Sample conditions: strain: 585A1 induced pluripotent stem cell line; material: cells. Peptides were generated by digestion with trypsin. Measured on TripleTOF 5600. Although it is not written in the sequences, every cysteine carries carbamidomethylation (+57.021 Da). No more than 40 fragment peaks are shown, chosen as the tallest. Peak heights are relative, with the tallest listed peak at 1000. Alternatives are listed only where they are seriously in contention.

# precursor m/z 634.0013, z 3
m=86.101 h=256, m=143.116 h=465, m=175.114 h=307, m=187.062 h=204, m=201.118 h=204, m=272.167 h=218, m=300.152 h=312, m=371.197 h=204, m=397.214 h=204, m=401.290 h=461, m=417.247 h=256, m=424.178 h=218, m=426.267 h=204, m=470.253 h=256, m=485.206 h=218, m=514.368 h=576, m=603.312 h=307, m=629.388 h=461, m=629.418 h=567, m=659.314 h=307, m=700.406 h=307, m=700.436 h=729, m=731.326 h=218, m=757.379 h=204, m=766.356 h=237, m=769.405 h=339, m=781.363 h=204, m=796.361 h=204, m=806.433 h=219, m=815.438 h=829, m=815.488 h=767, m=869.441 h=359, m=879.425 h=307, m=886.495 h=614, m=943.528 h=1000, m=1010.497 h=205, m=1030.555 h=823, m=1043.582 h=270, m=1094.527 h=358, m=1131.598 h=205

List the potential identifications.
AVEGLLDATSGADADLLLR (confident, 99%)

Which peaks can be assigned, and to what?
{"143.116": "a2", "300.152": "b3", "401.290": "y3", "470.253": "b5", "514.368": "y4", "629.388": "y5", "700.436": "y6", "769.405": "b8", "886.495": "y8", "943.528": "y9", "1030.555": "y10", "1131.598": "y11"}

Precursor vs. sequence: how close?
Calculated m/z 634.0056 implies an error of -6.8 ppm.

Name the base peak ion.
You are looking at y9 at m/z 943.528, which corresponds to the last 9 residues (GADADLLLR), charge 1+.

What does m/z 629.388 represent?
For m/z 629.388, the assignment is y5: the last 5 residues (DLLLR), charge 1+.